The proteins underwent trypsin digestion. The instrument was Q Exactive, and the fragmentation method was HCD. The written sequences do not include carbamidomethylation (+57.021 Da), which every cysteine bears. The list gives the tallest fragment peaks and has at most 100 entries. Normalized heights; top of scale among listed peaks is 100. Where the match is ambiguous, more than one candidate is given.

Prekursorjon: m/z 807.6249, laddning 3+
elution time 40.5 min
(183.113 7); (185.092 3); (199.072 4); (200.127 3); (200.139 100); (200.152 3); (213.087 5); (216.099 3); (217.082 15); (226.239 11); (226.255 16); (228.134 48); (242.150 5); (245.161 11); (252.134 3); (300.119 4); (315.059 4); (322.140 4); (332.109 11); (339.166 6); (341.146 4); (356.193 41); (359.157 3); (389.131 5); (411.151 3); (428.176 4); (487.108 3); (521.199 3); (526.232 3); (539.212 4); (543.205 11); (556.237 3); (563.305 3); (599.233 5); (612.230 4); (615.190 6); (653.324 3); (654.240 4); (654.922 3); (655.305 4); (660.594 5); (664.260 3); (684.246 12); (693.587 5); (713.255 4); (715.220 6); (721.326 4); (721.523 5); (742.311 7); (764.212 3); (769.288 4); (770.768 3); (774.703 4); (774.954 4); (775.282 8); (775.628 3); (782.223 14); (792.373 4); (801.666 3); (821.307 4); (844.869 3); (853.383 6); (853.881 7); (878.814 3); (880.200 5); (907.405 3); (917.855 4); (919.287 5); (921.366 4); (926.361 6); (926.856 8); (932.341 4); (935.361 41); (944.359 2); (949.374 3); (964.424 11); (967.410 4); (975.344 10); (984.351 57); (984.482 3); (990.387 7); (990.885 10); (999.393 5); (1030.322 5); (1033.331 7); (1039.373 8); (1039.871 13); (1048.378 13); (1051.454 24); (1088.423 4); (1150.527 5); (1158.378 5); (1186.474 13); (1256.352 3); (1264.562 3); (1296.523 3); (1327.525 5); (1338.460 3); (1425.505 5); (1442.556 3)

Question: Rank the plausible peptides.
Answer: NIQPDSQDSYQQHPS[+79.9663]EGDS[+79.9663]E [0.99]

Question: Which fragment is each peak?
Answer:
185.092 internal-PD-CO
200.139 a2+
213.087 internal-PD
216.099 internal-SQ
217.082 y2-H3PO4+
228.134 b2+
242.150 internal-IQ
300.119 internal-PDS
315.059 y2+
332.109 y3-H3PO4+
339.166 b3-NH3+
341.146 internal-QPD
356.193 b3+
389.131 y4-H3PO4+
428.176 internal-QPDS
487.108 y4+
543.205 internal-PDSQD
655.305 b6+
713.255 y12-H3PO4++
770.768 y13-H3PO4++
782.223 y7-H3PO4+
880.200 y7+
919.287 y8-H3PO4+
967.410 b9-H2O+
984.351 y17-H3PO4++
1033.331 y17++
1048.378 y18-H3PO4++
1088.423 b19-H3PO4++
1256.352 y10-NH3+
1338.460 y11-H3PO4+
1425.505 y12-H3PO4+

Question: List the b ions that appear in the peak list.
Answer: b2, b3 and b6.

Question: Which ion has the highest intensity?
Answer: Identity of m/z 200.139: a2+ - the first 2 residues (NI), charge 1+, minus CO.

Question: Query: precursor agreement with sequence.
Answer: By calculation the m/z is 807.6232, which means an error of +2.1 ppm.

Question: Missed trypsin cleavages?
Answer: Missed cleavages: none.